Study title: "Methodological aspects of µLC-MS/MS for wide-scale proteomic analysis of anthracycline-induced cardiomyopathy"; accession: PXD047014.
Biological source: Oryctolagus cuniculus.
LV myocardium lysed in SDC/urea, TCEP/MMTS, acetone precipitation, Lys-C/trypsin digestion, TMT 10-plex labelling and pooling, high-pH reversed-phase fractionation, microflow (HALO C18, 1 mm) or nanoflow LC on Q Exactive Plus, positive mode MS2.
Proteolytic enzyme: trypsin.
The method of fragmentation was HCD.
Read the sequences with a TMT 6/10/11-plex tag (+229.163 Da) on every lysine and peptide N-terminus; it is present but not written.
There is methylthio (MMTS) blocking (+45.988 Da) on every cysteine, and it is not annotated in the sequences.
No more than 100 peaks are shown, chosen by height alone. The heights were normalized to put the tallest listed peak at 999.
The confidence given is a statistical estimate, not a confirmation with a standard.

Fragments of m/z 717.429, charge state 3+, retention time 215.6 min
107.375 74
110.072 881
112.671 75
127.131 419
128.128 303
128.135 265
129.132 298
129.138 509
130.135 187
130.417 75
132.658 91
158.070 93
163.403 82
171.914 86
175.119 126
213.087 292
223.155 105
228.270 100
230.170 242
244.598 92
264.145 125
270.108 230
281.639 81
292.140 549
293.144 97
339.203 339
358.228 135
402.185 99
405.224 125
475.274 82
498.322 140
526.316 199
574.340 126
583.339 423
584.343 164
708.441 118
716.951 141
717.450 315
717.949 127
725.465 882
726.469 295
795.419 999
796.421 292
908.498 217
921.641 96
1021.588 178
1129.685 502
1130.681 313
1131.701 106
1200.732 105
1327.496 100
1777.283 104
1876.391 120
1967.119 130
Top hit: AGPAGPDLLPGHIPIQVIR
P(correct): 0.90
Next best: -
Molecular formula: C96[13C]4H165N26[15N]O25
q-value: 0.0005
Organism: Oryctolagus cuniculus
Neutral mass: 2149.265 Da
Order taken from the database: A1-G2, P3-A4, P6-D7, P10-I13, P14-I18
Matched peaks: [(110.072, "immonium H"), (127.131, "reporter"), (128.128, "reporter"), (128.135, "reporter"), (129.132, "reporter"), (129.138, "reporter"), (130.135, "reporter"), (175.119, "y1"), (213.087, "int. PD"), (230.170, "tag ion"), (270.108, "int. GPD"), (292.140, "int. PGH"), (293.144, "int. PGH iso1"), (339.203, "int. PIQ"), (358.228, "b2"), (405.224, "int. LPGH"), (498.322, "a4"), (526.316, "b4"), (583.339, "b5"), (584.343, "b5 iso1"), (708.441, "y6-17"), (725.465, "y6"), (726.469, "y6 iso1"), (795.419, "b7"), (796.421, "b7 iso1"), (908.498, "b8"), (1021.588, "b9"), (1129.685, "y10"), (1130.681, "y10 iso1")]